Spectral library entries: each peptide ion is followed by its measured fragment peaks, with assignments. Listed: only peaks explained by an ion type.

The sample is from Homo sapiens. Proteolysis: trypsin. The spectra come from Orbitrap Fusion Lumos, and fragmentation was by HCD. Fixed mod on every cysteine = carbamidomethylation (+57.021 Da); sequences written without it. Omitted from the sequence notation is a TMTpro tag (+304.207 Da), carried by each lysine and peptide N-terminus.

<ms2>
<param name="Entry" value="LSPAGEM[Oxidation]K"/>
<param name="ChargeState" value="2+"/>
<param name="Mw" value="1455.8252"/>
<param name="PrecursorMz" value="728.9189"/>
<mz>305.21 390.30 418.30 451.32 476.76 477.33 487.32 505.33 534.36 598.35 645.42 663.40 673.42 696.92 719.92 720.42 784.42 791.46 831.49 859.48 888.51 942.52 952.51 975.54 1006.52 1039.54</mz>
<relInt>8 7 22 9 1 3 1 17 6 3 3 1 5 100 2 6 3 1 3 7 18 2 10 15 2 8</relInt>
<ann>"cleaved tag" "a1" "b1" "y1" "y6(2+)" "a2" "b2-H2O" "b2" "y2-CH4SO" "y2" "a4" "y3-CH4SO" "b4" "precursor-CH4SO(2+)" "precursor-H2O(2+)" "y4-CH4SO" "y4" "y5-CH4SO" "a6" "b6" "y6-CH4SO" "b7-CH4SO" "y6" "y7-CH4SO" "b7" "y7"</ann>
</ms2>
Certainty: secure, 99%